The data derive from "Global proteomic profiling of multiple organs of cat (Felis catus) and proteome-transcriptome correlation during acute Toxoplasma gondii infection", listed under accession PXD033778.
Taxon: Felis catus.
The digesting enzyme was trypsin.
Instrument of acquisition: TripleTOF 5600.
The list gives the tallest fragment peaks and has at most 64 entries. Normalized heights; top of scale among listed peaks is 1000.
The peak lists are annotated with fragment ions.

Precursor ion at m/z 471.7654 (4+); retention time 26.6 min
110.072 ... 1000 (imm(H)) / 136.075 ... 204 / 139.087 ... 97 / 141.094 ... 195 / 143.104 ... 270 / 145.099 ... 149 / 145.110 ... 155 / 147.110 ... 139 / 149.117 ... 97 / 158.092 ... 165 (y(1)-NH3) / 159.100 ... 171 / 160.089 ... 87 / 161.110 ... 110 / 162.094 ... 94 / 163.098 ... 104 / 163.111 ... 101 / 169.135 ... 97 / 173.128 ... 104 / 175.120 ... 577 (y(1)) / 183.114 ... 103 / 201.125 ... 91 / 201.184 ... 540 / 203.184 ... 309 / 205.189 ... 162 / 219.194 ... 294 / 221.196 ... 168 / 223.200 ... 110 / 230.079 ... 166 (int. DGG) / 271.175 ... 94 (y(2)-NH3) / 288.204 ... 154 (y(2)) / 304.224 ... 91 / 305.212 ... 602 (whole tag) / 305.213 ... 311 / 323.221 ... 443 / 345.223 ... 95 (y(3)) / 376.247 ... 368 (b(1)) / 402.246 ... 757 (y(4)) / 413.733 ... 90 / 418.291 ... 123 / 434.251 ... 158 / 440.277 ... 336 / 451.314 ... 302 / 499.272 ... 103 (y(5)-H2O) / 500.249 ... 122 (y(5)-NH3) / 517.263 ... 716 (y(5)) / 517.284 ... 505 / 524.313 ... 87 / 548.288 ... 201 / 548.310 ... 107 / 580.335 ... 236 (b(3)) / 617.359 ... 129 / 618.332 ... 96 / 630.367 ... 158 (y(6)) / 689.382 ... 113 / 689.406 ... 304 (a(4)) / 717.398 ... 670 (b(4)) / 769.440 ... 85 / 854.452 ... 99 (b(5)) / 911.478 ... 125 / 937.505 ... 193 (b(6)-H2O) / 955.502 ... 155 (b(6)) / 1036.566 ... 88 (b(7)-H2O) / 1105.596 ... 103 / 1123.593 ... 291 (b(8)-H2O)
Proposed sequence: [iTRAQ8plex]-AFGHHTVSLLDGGLR [99%]
Mods: an iTRAQ 8-plex tag on the N-terminus
Molecular formula: C77[13C]7H134N25[15N]O23
Monoisotopic mass: 1883.0320 Da
Mass error: +0.2 ppm
Bond coverage: 11 of 14
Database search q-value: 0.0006